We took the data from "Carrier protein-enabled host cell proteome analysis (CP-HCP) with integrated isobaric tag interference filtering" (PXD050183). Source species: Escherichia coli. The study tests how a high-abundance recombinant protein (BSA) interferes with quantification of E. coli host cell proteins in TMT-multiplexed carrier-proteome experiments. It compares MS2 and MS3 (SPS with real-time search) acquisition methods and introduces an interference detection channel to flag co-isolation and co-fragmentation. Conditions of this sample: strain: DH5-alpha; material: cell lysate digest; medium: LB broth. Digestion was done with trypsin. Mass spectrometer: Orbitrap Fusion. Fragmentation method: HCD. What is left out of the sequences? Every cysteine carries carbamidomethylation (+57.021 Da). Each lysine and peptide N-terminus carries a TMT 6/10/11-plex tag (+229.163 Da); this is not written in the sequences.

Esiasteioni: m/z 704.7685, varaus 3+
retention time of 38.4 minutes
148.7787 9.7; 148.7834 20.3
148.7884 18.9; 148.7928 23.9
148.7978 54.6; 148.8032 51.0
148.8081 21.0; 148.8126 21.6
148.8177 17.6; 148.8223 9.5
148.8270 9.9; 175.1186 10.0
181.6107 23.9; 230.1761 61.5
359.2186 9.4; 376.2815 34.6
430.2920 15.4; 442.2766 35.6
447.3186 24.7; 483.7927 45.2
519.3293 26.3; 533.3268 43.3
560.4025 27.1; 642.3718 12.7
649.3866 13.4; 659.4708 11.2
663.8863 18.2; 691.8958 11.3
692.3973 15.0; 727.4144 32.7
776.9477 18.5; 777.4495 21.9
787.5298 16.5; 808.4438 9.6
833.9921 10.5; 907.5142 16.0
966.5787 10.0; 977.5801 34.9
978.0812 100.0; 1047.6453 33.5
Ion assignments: b1 at 359.2186, y1 at 376.2815, y2-NH3 at 430.2920, y2 at 447.3186, b4++ at 483.7927, b5++ at 533.3268, y3 at 560.4025, y4 at 659.4708, b8++ at 691.8958, b8++ isotope at 692.3973, b9++ at 727.4144, b10++ at 776.9477, b10++ isotope at 777.4495, y6 at 787.5298, b4 at 966.5787, y8 at 1047.6453
Proposed sequence: ESYKVPYGAVLAK (almost certain)
Mods: only the fixed ones; Calculated monoisotopic mass: 2111.2599 Da; Precursor error: +11.2 ppm; Bond coverage: 9 of 12; Source protein: DNA-directed RNA polymerase subunit beta' (rpoC, P0A8T8); Protein positions: 993-1005; Taxon: Escherichia coli; Measured neutral mass: 2111.284 Da